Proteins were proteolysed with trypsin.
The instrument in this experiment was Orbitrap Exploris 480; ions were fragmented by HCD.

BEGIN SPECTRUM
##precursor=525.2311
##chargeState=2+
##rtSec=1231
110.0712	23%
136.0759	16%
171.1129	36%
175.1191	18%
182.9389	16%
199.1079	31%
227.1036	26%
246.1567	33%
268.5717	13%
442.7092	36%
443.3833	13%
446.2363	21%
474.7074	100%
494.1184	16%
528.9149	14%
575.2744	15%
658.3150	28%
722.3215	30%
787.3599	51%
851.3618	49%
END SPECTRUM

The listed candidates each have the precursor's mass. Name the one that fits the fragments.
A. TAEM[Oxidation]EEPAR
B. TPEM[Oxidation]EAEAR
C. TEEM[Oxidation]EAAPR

B. b and y ions that find a matching peak: 3 for A, 8 for B and 2 for C.

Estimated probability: 99%
Peak annotations:
mz,ion
474.7074,y(8) 2+
787.3599,y(7)-CH4SO
851.3618,y(7)
442.7092,y(8)-CH4SO 2+
171.1129,a(2)
246.1567,y(2)
199.1079,b(2)
722.3215,y(6)
658.3150,y(6)-CH4SO
227.1036,PE internal
446.2363,y(4)
175.1191,y(1)
575.2744,y(5)